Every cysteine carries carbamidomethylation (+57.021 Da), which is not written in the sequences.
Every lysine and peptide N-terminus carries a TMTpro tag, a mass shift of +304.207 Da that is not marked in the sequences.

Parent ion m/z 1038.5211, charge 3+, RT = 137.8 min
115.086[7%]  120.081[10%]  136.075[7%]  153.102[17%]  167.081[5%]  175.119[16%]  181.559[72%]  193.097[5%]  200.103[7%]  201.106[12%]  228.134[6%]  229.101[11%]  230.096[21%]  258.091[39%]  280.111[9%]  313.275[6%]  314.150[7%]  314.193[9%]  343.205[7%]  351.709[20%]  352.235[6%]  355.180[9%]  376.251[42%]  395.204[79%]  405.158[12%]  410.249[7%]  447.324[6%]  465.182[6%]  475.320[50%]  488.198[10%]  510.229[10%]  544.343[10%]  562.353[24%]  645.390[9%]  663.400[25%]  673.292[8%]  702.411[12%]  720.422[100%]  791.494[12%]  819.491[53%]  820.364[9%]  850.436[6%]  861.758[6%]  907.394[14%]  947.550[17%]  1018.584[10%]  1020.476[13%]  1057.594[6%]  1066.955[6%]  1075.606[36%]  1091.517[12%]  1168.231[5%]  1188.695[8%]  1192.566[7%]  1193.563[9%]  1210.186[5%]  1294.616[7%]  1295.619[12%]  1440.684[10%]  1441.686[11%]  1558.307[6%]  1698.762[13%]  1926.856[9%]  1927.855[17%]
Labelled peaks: [(175.119, "y1 +R"), (395.204, "y3 +GY"), (510.229, "y4 +D"), (673.292, "y5 +Y"), (820.364, "y6 +F"), (907.394, "y7 +S"), (1020.476, "y8 +L"), (1091.517, "y9 +A"), (1192.566, "y10 +T"), (1440.684, "y12 +FT"), (376.251, "b1 +A"), (475.320, "b2 +V"), (562.353, "b3 +S"), (663.400, "b4 +T"), (720.422, "b5 +G"), (819.491, "b6 +V"), (947.550, "b7 +Q"), (1018.584, "b8 +A"), (1075.606, "b9 +G"), (1188.695, "b10 +I"), (544.343, "b3-18"), (645.390, "b4-18"), (702.411, "b5-18"), (1057.594, "b9-18"), (447.324, "a2"), (791.494, "a6"), (200.103, "QA internal"), (201.106, "PM-28 internal"), (228.134, "VQ internal"), (229.101, "PM internal"), (230.096, "PC-28 internal"), (258.091, "PC internal"), (405.158, "PCF internal"), (120.081, "imm(F)"), (136.075, "imm(Y)"), (1193.563, "y10 13C"), (1441.686, "y12 13C")]
Possible identities:
* AVSTGVQAGIPMPCFTTALSFYDGYR (99%)
Modifications: only the fixed ones
Chemical formula: C134[13C]7H214N32[15N]2O41S2
Precursor error: +3.0 ppm
Explained intensity: 71%
Protein's organism: Homo sapiens
Precursor neutral mass: 3112.541 Da

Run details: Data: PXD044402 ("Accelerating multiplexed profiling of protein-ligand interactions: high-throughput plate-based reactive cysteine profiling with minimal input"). The sample is from Homo sapiens. Experimental condition: strain: HEK293T; material: cell lysate; extract: DBIA-labelled cysteine peptides, streptavidin enrichment. Cleaved with trypsin. Fragment spectra were generated by HCD and measured on Orbitrap Eclipse.